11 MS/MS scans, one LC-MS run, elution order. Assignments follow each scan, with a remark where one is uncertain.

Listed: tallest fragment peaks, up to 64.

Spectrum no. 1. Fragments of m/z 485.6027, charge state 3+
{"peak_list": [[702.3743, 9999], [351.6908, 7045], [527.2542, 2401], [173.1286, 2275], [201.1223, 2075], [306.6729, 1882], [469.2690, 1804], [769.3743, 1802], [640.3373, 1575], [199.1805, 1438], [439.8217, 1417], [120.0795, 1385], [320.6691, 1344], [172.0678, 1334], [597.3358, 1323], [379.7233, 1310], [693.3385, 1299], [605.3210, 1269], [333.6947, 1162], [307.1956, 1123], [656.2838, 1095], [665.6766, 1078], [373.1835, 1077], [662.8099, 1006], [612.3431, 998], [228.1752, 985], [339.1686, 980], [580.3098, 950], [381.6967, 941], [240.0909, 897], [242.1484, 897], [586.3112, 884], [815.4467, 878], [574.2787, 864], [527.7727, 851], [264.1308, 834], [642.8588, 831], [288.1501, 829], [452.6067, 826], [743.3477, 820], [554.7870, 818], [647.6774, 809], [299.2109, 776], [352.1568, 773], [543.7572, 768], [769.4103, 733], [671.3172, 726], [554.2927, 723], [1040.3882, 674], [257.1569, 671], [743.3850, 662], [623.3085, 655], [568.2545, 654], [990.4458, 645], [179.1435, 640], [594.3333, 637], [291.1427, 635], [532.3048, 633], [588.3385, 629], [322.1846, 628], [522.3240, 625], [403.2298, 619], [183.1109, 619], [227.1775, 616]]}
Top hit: [Carbamyl]-GALQNIIPASTGAAK - 0.25
Peak labels: 702.3743 y8, 351.6908 y8²⁺, 527.2542 b5, 201.1223 y2-NH3, 640.3373 b6, 172.0678 b2, 605.3210 y7, 612.3431 a6, 257.1569 a3, 623.3085 b6-NH3

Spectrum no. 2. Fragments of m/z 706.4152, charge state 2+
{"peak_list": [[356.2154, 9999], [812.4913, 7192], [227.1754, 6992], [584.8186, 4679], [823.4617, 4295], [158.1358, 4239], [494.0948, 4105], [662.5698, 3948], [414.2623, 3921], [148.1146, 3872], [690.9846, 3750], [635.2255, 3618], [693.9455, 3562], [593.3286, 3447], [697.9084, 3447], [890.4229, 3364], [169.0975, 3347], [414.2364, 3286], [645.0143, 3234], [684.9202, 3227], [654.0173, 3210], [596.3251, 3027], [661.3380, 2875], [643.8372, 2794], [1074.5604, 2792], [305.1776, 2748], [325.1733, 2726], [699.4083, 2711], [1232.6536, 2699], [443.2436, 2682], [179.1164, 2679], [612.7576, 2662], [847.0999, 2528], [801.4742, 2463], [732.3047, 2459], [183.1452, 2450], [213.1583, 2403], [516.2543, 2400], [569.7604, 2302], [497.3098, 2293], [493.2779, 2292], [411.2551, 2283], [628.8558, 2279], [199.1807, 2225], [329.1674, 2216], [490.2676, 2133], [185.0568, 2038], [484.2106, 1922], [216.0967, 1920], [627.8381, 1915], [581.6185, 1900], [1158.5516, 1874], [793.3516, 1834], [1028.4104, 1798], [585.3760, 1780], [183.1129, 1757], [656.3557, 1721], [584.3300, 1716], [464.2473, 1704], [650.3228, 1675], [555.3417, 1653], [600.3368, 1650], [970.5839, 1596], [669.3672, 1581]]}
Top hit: LLEMILNK[Carbamyl]PGLK - 0.35 or LLEMILNKPGLK[Carbamyl] - 0.05
These differ only in where the modification sits.
Peak labels, taking the likeliest candidate: 356.2154 b3, 812.4913 y7, 227.1754 b2, 584.8186 y10-NH3²⁺, 414.2623 y4, 593.3286 y10²⁺, 697.9084 p-NH3²⁺, 699.4083 y6, 199.1807 a2, 584.3300 y10-H2O²⁺, 600.3368 b5

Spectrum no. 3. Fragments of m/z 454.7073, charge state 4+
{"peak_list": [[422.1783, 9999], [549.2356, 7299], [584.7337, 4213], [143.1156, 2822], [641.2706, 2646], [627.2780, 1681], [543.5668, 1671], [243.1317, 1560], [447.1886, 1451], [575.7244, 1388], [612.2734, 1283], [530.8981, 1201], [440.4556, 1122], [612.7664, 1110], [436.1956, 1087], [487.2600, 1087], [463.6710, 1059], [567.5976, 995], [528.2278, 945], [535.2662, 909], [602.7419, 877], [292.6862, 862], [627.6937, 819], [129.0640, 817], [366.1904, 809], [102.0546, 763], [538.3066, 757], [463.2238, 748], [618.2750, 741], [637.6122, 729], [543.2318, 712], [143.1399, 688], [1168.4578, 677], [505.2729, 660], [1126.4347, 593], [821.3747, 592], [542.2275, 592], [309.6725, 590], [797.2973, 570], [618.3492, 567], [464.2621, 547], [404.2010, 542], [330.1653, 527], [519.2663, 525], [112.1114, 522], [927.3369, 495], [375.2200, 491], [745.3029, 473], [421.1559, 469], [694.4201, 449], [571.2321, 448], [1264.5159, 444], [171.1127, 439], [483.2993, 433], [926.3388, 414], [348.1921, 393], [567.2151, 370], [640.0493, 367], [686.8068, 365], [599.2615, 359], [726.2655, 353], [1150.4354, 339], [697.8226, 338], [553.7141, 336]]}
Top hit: GLGTDEDSLIEIIC[Carbamidomethyl]SR with a calcium ion in place of two protons (+37.947 Da) (unlocalised) - 0.40
Peak labels: 422.1783 y3, 143.1156 a2, 535.2662 y4, 102.0546 Imm-E, 1168.4578 b11, 171.1127 b2, 926.3388 b9, 686.8068 y11²⁺, 1150.4354 b11-H2O

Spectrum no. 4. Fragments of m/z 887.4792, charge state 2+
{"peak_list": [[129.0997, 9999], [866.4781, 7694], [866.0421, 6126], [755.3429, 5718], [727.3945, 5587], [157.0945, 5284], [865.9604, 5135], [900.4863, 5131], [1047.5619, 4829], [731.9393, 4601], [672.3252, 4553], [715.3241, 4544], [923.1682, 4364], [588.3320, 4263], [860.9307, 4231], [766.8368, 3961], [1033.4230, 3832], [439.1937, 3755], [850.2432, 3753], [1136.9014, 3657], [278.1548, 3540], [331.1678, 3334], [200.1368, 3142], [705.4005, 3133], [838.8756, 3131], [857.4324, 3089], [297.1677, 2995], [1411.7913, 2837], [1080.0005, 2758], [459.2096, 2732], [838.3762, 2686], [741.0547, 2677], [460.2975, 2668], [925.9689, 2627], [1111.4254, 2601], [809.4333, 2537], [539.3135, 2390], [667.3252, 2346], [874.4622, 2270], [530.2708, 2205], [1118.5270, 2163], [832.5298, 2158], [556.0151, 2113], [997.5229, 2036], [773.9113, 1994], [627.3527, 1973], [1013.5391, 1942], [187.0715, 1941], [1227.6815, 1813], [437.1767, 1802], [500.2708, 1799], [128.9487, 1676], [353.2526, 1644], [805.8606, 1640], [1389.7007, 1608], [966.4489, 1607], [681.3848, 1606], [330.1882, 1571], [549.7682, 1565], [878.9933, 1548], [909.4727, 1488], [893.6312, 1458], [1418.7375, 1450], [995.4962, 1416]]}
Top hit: [Carbamyl]-IAKEEIFGPVQQIMK - 0.35
Peak labels: 129.0997 a1, 727.3945 b6, 157.0945 b1, 900.4863 y8, 1047.5619 y9, 278.1548 y2, 200.1368 a2, 857.4324 b7-NH3, 809.4333 y14²⁺, 874.4622 b7, 773.9113 y13²⁺, 500.2708 KEEI internal, 1418.7375 y12

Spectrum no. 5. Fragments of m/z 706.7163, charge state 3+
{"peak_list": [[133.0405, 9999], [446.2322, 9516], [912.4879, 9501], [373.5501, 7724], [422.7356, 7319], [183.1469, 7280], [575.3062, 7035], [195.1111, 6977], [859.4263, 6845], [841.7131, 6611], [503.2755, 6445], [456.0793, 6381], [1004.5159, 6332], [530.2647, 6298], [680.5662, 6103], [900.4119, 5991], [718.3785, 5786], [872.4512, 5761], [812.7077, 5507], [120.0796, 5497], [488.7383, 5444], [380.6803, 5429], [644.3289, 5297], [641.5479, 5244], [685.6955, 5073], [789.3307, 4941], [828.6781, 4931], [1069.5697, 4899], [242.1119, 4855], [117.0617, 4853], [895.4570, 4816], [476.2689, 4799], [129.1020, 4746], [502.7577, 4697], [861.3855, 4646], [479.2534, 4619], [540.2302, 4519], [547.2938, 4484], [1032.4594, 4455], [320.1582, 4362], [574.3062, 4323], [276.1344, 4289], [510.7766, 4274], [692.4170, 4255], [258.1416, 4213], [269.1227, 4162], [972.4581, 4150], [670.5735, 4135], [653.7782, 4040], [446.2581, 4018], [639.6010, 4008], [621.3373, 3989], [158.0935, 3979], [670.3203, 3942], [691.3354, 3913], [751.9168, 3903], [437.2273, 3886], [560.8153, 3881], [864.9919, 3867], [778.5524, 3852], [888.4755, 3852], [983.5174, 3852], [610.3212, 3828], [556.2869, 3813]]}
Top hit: FGANAILGVSLAVC[Carbamidomethyl]KAGAVEK[Carbamyl] - 0.25 or FGANAILGVSLAVC[Carbamidomethyl]K[Carbamyl]AGAVEK - 0.10
These differ only in where the modification sits.
Peak labels, taking the likeliest candidate: 912.4879 b10-H2O, 1004.5159 y9, 120.0796 Imm-F, 502.7577 y9²⁺, 574.3062 b6, 276.1344 b3, 864.9919 y17²⁺, 556.2869 b6-H2O

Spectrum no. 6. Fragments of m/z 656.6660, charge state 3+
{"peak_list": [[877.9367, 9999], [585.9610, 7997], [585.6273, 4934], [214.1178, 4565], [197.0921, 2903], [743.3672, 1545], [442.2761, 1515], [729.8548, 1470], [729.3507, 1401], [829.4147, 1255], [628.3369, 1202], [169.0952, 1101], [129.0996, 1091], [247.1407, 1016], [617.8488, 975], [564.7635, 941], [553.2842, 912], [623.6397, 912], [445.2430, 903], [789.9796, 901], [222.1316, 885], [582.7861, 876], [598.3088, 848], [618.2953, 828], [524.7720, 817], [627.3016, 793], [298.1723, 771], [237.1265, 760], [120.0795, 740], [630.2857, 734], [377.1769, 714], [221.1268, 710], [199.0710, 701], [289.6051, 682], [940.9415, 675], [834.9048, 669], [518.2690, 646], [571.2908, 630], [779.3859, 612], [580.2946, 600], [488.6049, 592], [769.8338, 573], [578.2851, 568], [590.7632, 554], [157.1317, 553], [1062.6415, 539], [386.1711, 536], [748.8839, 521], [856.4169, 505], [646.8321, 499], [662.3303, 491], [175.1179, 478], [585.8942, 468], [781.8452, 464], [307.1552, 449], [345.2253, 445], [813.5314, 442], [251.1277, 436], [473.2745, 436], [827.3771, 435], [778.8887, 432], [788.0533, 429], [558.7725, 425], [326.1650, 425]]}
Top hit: VNPTVFFDIAVDGEPLGR and a sodium ion in place of a proton (+21.982 Da), position not fixed by the fragments - 0.90
Protein's organism: Homo sapiens
Peak labels: 877.9367 y16²⁺, 585.9610 y16³⁺ iso1, 585.6273 y16³⁺, 214.1178 b2, 197.0921 b2-NH3, 442.2761 y4, 729.8548 y13²⁺ iso1, 729.3507 y13²⁺, 829.4147 y15²⁺, 628.3369 y6, 623.6397 y17³⁺, 445.2430 PTVF internal, 524.7720 y10²⁺, 120.0795 Imm-F, 779.3859 y14²⁺ iso1, 175.1179 y1, 345.2253 y3, 778.8887 y14²⁺

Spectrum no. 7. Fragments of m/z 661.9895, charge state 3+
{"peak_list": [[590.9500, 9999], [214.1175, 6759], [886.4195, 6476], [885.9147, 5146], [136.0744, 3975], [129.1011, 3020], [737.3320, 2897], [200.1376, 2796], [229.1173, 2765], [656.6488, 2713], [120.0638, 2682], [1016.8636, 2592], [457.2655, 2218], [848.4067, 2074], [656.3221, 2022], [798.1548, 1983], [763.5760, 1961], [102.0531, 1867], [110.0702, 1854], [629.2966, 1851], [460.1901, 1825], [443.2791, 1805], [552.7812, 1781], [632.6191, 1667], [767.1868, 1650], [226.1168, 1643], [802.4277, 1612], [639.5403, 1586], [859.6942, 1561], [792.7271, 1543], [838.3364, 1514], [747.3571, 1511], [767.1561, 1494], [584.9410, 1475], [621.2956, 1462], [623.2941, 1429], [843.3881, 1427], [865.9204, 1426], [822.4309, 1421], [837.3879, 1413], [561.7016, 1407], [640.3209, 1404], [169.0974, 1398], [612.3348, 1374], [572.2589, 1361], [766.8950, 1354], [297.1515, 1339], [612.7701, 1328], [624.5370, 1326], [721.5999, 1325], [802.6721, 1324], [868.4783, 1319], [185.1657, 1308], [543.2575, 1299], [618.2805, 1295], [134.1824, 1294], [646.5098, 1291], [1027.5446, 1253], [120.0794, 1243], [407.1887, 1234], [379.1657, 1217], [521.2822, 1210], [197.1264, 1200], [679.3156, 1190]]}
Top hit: none found

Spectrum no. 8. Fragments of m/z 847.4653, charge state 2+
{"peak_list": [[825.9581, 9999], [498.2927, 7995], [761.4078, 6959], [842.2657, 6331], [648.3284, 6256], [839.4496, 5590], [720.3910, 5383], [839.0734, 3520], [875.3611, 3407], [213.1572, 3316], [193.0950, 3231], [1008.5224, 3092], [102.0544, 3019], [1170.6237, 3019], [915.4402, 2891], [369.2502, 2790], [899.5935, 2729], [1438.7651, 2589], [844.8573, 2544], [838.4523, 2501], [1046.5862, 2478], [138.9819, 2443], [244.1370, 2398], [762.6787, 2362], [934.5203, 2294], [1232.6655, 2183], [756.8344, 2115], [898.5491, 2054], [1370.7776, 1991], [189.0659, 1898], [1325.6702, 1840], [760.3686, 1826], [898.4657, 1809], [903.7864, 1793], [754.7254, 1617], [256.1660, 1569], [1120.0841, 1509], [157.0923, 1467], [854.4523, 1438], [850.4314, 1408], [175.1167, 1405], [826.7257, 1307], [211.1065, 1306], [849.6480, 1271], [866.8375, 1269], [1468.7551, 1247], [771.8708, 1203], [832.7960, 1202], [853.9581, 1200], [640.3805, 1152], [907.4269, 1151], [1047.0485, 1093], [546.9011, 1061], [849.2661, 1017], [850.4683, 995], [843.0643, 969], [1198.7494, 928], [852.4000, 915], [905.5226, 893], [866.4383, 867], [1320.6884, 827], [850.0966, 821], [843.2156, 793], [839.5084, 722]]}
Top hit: [Carbamyl]-LVLEVAQHLGESTVR - 0.85
Bonds covered: 8 of 14 | Protein's organism: Homo sapiens
Peak labels: 498.2927 b4, 761.4078 y7, 648.3284 y6, 1008.5224 y9-H2O, 102.0544 Imm-E, 369.2502 b3, 1438.7651 y13, 838.4523 p-H2O²⁺, 1046.5862 b9, 1232.6655 b11, 1325.6702 y12, 898.4657 y8, 256.1660 b2, 175.1167 y1

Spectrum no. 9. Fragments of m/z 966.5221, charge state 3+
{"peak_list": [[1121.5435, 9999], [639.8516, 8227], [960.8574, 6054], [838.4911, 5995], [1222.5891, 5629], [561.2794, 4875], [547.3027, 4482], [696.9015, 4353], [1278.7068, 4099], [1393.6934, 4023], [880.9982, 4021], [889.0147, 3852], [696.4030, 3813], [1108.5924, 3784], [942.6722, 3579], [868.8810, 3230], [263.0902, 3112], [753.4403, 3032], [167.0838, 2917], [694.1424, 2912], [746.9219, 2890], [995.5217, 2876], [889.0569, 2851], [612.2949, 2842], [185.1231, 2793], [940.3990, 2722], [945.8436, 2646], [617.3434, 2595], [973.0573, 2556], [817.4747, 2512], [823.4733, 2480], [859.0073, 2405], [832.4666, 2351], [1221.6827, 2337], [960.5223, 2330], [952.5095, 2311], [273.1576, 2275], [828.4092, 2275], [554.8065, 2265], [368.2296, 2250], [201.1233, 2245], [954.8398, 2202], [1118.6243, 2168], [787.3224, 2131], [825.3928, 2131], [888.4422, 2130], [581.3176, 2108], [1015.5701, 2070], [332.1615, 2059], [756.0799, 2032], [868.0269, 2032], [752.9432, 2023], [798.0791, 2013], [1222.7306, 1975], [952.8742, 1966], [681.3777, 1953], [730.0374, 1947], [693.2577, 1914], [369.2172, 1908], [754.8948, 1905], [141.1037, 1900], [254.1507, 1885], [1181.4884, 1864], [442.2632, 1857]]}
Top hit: SALSGHLETVILGLLK[Carbamyl]TPAQYDASELK - 0.40
Peak labels: 1121.5435 y10, 639.8516 b13²⁺, 960.8574 p-NH3³⁺, 838.4911 b16²⁺, 1222.5891 y11, 561.2794 y10²⁺, 547.3027 y5, 696.9015 b14²⁺ iso1, 1278.7068 b13, 1393.6934 y12, 889.0147 b17²⁺, 696.4030 b14²⁺, 1108.5924 b11, 753.4403 b15²⁺ iso1, 995.5217 b10, 973.0573 b19²⁺, 1221.6827 b12, 960.5223 p-H2O³⁺, 273.1576 K[Carbamyl]T internal, 554.8065 b11²⁺, 201.1233 LS internal, 1118.6243 b21²⁺, 825.3928 y7, 752.9432 b15²⁺, 254.1507 b3-H2O

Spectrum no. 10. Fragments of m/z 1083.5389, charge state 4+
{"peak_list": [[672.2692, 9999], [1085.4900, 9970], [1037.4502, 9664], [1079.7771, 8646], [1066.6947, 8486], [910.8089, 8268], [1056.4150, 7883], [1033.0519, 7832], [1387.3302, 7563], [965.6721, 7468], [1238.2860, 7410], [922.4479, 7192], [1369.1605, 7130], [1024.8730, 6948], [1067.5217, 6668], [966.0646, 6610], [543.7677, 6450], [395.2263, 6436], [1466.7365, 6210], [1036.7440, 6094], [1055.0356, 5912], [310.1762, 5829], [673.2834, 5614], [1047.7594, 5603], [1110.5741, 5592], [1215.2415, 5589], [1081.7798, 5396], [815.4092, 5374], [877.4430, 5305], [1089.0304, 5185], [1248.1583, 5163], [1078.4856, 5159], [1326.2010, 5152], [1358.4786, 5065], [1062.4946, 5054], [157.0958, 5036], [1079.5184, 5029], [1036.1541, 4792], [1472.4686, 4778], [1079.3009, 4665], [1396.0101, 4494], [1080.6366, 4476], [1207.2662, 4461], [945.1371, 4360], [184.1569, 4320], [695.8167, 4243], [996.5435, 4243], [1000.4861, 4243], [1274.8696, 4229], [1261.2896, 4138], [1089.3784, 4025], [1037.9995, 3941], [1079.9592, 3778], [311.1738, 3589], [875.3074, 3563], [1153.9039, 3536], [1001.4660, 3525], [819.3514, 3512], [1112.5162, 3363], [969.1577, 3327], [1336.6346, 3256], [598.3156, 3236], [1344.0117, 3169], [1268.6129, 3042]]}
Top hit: no reliable match

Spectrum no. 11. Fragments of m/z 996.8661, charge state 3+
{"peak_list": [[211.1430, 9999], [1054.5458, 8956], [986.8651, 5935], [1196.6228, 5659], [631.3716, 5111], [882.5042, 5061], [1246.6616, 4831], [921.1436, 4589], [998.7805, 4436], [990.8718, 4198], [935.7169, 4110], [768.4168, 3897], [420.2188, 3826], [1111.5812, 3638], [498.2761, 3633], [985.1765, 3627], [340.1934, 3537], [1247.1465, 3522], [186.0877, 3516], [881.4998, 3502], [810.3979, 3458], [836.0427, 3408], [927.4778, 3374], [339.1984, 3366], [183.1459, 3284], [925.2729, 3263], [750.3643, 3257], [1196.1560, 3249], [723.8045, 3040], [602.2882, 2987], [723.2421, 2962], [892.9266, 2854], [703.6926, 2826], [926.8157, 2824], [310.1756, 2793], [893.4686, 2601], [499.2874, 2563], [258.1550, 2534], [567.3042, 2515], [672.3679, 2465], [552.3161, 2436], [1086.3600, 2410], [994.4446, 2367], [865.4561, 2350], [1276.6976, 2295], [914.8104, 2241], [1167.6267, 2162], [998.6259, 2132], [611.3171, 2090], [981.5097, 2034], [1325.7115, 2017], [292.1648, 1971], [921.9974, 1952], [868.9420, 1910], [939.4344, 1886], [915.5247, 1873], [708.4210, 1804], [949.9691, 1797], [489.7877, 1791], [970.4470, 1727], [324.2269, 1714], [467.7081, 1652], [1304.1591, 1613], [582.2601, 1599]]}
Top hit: PLQGTTGLIPLLGIDVWEHAYYLQYK - 0.90
Bonds covered: 10 of 25 | Protein's organism: Homo sapiens
Peak labels: 211.1430 b2, 1054.5458 y17²⁺, 1246.6616 y21²⁺, 990.8718 p-H2O³⁺, 768.4168 b8, 881.4998 b9, 339.1984 b3, 183.1459 a2, 750.3643 y11²⁺, 1196.1560 y20²⁺, 892.9266 y14²⁺, 926.8157 y24³⁺, 310.1756 y2, 1167.6267 y19²⁺, 1325.7115 y23²⁺, 292.1648 y2-H2O, 324.2269 LIP internal

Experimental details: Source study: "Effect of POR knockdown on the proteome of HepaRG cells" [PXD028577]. The biological source of the sample is Homo sapiens. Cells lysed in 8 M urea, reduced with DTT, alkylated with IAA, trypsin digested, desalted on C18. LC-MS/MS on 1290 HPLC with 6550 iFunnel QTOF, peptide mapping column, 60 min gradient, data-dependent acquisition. Experimental condition: strain: HepaRG; material: differentiated HepaRG cells. Digested with trypsin. Measurements were performed with 6550 iFunnel Q-TOF LC/MS as the instrument.